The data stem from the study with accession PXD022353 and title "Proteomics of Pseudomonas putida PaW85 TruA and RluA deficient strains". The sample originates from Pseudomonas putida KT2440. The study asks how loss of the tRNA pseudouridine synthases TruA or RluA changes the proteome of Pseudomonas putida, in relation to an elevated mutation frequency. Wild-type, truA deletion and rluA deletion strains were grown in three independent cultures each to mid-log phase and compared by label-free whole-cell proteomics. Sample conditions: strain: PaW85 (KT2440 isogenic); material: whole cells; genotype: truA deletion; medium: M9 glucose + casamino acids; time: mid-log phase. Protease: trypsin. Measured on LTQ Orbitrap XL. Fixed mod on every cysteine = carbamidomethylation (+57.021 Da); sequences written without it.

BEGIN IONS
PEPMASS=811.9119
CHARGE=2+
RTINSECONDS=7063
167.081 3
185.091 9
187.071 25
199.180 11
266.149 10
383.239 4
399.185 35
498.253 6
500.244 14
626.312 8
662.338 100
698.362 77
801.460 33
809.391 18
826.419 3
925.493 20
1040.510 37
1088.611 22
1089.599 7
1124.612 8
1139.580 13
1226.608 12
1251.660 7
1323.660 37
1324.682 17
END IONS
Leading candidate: EGLPSVDVQPSMHVK
Reliability: high
Alternatives: nothing close
Modified residues: none; Elemental formula: C70H115N19O23S; Calculated monoisotopic mass: 1621.8134 Da; Source protein: Glycosyl transferase (PP_1786, Q88LZ0); Protein positions: 5-19; Order taken from the database: E1-G2, P10-M12, H13-K15
Assignments: 662.338 y12(2+), 698.362 y6, 1323.660 y12, 1040.510 y9, 399.185 int(PSVD), 187.071 b2, 925.493 y8, 809.391 y7-17, 1139.580 y10, 1226.608 y11, 185.091 int(PS), 626.312 int(PSVDVQ), 498.253 int(PSVDV), 383.239 y3, 826.419 y7, 167.081 int(PS-18)